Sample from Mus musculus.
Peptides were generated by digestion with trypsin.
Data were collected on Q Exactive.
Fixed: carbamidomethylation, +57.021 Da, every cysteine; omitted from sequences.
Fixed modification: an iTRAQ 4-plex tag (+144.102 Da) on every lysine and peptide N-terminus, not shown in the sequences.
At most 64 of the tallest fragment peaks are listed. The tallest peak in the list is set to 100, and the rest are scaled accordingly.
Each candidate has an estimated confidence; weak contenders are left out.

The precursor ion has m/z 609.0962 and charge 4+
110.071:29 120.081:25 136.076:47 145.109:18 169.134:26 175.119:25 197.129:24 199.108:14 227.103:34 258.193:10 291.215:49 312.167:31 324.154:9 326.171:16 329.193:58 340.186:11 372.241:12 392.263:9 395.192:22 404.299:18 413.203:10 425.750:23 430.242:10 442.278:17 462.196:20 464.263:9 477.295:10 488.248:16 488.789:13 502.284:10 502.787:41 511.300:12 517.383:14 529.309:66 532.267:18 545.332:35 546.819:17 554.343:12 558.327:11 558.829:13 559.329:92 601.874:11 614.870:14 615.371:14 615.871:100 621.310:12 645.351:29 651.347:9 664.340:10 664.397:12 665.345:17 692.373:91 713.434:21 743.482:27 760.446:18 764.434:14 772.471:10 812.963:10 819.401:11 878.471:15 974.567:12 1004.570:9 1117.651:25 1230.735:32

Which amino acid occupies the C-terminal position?
R, arginine.

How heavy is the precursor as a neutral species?
A neutral mass of 2432.356 Da follows from (m/z − 1.00728) × 4.

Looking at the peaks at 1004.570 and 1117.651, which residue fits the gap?
The gap comes to 113.081. The residue that fits is leucine or isoleucine (L/I), residue mass 113.084.

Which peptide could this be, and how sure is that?
DLDKPFLLPVESVYSIPGR (almost certain, 99%)

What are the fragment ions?
- 175.119: y1+
- 329.193: y3+
- 442.278: y4+
- 529.309: y5+
- 692.373: y6+
- 878.471: y8+
- 488.248: b3+
- 760.446: b4+
- 1004.570: b6+
- 502.787: b6++
- 1117.651: b7+
- 559.329: b7++
- 1230.735: b8+
- 615.871: b8++
- 664.397: b9++
- 312.167: y3-NH3+
- 511.300: y5-H2O+
- 812.963: b12-H2O++
- 169.134: internal-PV-CO
- 197.129: internal-PV
- 326.171: internal-PVE
- 413.203: internal-PVES
- 120.081: imm F
- 136.076: imm Y
- 145.109: whole tag

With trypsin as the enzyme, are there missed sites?
No.